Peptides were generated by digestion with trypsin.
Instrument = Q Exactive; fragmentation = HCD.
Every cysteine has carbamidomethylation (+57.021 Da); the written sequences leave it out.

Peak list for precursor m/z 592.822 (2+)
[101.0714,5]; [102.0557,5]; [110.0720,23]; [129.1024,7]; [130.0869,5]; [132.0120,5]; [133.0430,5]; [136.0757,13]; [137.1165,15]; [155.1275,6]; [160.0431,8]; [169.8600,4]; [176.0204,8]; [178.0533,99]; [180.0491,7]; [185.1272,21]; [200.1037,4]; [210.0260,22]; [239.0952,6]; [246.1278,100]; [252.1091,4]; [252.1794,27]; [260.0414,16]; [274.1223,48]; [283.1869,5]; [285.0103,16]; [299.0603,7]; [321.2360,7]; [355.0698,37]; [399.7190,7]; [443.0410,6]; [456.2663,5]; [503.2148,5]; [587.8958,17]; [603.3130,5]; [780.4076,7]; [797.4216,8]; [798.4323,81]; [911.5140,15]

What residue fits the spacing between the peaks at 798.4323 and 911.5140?
The separation is 113.0817, consistent with leucine or isoleucine (L/I) at residue mass 113.0841.

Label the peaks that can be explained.
102.0557 imm E | 110.0720 imm H | 133.0430 a1 | 185.1272 y1 | 246.1278 a2 | 252.1091 internal-NH | 274.1223 b2 | 321.2360 y2 | 399.7190 y6^2 | 456.2663 y7^2 | 798.4323 y6 | 911.5140 y7

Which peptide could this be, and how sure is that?
CIIPNHEK[Label:13C(6)15N(2)]R[Label:13C(6)15N(4)] - 98%